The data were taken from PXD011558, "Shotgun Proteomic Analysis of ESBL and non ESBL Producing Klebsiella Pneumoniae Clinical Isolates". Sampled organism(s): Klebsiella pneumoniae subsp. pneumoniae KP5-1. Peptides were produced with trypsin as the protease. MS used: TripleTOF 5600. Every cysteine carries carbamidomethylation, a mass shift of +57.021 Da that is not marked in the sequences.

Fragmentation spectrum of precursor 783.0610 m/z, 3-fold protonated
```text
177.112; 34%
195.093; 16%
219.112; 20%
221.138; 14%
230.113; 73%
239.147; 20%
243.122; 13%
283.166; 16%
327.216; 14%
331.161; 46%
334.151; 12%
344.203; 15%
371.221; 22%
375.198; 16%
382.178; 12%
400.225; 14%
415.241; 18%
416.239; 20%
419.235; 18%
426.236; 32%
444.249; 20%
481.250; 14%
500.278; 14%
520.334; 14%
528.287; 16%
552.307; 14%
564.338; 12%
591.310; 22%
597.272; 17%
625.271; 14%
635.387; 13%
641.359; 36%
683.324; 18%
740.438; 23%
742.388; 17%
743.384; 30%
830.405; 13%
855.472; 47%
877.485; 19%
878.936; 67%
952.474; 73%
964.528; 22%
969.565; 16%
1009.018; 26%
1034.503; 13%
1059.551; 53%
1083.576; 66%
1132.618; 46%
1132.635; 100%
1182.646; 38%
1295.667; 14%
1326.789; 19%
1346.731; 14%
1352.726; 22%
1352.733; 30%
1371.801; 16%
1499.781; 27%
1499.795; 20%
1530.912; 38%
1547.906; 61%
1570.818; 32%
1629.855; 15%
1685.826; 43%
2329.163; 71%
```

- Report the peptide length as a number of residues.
  The peptide has 22 residues.

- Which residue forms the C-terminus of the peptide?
  That is arginine (R).

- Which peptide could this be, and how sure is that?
  1. TQTLFADAFGYPASHVIQAPGR (prob. 99%)

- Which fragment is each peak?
  internal FA: 219.112
b2+: 230.113
b3+: 331.161
y4+: 400.225
b4-H2O+: 426.236
b4+: 444.249
y5+: 528.287
b5+: 591.310
y6+: 641.359
y7+: 740.438
b8-H2O+: 830.405
y8+: 877.485
y17++: 878.936
y18++: 952.474
y9+: 964.528
y19++: 1009.018
b10-H2O+: 1034.503
y20++: 1059.551
y11+: 1132.618
y12+: 1295.667
y13+: 1352.726
y14+: 1499.781
y15+: 1570.818
y16+: 1685.826

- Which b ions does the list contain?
  b2, b3, b4 and b5.

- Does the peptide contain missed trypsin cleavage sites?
  None.

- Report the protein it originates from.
  Galactokinase (KPZU09_28680, A0A919HUL2), residues 8 to 29; number of other genes with the same peptide: 3.